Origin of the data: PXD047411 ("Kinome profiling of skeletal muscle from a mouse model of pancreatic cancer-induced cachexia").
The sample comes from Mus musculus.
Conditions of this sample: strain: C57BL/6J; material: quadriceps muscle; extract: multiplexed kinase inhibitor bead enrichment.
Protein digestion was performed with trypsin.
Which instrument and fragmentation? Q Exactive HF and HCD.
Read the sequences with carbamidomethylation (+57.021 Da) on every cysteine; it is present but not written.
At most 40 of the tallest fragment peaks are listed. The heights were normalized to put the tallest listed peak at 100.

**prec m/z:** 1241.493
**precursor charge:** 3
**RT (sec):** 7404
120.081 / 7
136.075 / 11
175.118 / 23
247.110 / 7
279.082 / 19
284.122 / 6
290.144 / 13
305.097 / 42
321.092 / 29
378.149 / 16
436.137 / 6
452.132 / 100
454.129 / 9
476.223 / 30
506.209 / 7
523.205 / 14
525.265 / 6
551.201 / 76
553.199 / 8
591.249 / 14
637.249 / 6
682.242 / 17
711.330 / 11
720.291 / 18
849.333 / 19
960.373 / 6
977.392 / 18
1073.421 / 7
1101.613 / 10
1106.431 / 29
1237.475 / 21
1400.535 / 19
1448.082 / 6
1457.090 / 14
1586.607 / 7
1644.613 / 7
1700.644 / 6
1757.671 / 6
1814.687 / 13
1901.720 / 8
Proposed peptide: [Acetyl]-MM[Oxidation]MVMQPEGLGAGEGPFSGGGGGEYMEQEEDWDR 0.55; or [Acetyl]-M[Oxidation]MMVMQPEGLGAGEGPFSGGGGGEYMEQEEDWDR 0.25; or [Acetyl]-MMM[Oxidation]VMQPEGLGAGEGPFSGGGGGEYMEQEEDWDR 0.20
Neutral mass: 3721.457 Da
Peak labels (first sequence): imm F (120.081); imm Y (136.075); y1 (175.118); int(M[Oxidation]M) (279.082); int(PEG) (284.122); y2 (290.144); b2 (321.092); int(M[Oxidation]MV) (378.149); b3 (452.132); y3 (476.223); a4 (523.205); int(PEGLGA) (525.265); b4 (551.201); y4 (591.249); b5 (682.242); y5 (720.291); y6 (849.333); y7-17 (960.373); y7 (977.392); y19^2 (1073.421); y8 (1106.431); y9 (1237.475); y10 (1400.535); y28-18^2 (1448.082); y28^2 (1457.090); y12 (1586.607); y14 (1700.644); y15 (1757.671); y16 (1814.687); y17 (1901.720)